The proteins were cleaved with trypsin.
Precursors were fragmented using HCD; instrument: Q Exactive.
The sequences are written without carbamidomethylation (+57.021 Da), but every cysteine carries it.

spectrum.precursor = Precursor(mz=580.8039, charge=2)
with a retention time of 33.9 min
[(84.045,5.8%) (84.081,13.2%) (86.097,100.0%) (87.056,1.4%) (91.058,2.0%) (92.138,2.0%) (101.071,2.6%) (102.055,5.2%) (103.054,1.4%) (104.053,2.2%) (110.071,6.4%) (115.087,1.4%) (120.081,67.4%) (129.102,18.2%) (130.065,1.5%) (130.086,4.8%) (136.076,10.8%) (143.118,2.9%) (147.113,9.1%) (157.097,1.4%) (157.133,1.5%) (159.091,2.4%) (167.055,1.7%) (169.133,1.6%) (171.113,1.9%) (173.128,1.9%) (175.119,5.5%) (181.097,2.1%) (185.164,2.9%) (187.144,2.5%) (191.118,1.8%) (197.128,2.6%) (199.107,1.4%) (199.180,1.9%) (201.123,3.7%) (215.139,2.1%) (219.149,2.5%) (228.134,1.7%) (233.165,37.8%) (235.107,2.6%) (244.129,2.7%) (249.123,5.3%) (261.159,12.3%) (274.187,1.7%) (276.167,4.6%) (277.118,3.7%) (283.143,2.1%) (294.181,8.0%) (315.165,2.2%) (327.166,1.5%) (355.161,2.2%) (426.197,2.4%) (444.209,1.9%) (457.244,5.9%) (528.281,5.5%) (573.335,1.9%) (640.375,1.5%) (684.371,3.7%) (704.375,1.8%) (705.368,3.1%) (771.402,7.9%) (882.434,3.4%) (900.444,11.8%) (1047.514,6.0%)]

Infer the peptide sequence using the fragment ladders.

A precursor at m/z 580.8039 with charge 2+ means a neutral mass of 1159.593 Da.

From a start of water plus a proton (19.018), the y ions read from the C-terminal end:
y1 147.113: +128.095 = K
y2 294.181: +147.068 = F
y3 457.244: +163.063 = Y
y4 528.281: +71.037 = A
y 684.371: +156.090 = a gap that fits R, or G + V (order open)
y 771.402: +87.031 = S
y 900.444: +129.042 = E
y 1047.514: +147.070 = F
What is left from the last y ion to MH+: 113.09 = L/I

These steps get as far as LFES[156.090 Da]AYFK, leaving the gaps open. Any L could be I.

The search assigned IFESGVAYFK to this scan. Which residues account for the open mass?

- GV: calculated 156.090, observed 156.090
Its calculated mass is 1159.591 Da, and the precursor gives 1159.593.

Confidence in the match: 99%
Ion assignments:
84.045: imm(E-18)
84.081: imm(K-17)
86.097: imm(L/I)
102.055: imm(E)
120.081: imm(F)
129.102: y1-18
130.086: y1-17
136.076: imm(Y)
143.118: int VA-28
147.113: y1
157.097: int GV
171.113: int VA
228.134: int GVA
233.165: a2
235.107: int AY
244.129: int SGV
249.123: int FE-28
261.159: b2
277.118: int FE
294.181: y2
315.165: int SGVA
457.244: y3
528.281: y4
684.371: y6
771.402: y7
882.434: y8-18
900.444: y8
1047.514: y9